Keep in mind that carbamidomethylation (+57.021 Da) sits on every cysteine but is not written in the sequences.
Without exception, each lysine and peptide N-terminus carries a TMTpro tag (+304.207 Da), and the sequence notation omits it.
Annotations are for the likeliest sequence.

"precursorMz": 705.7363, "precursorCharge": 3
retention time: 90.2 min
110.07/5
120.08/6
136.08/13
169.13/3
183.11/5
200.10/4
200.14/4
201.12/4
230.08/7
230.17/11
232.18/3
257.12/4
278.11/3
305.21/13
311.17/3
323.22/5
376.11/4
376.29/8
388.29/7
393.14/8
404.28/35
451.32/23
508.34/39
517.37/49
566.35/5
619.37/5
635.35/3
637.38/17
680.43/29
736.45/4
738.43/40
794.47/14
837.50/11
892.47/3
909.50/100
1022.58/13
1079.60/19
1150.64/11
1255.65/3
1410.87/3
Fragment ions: 136.08 = Y immonium, 183.11 = internal-VT-H2O, 200.10 = internal-AQ, 201.12 = internal-VT, 230.08 = internal-ND, 257.12 = internal-GAQ, 278.11 = internal-YN, 305.21 = whole tag, 376.29 = a1, 393.14 = internal-YND, 404.28 = b1, 451.32 = y1, 508.34 = y2, 517.37 = b2, 619.37 = y3-H2O, 637.38 = y3, 680.43 = b3, 738.43 = y4, 794.47 = b4, 837.50 = y5, 892.47 = b5-NH3, 909.50 = b5, 1022.58 = b6, 1079.60 = b7, 1150.64 = b8
Rank 1: VLYNDLGAQVTEGK
Confidence: 99%
Modified residues: only the fixed ones
Elemental formula: C82[13C]14H157N19[15N]4O29
Theoretical neutral mass: 2114.1869 Da
Cleavages seen: 13 of 13
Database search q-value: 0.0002
Source protein: Utrophin (Utrn, E9Q6R7)
Organism: Mus musculus
Measured neutral mass: 2114.187 Da
Stretches of unproven order: none

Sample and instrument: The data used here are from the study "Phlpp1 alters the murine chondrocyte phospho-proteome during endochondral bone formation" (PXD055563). Source species: Mus musculus. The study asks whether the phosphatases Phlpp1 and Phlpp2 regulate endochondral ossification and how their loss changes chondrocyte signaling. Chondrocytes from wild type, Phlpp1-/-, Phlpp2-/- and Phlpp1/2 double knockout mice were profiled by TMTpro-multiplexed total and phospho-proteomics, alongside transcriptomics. Sample conditions: material: chondrocytes; extract: total protein (unenriched); fraction: 07. Enzymatic digestion was performed using trypsin. Note that the instrument was Orbitrap Fusion Lumos.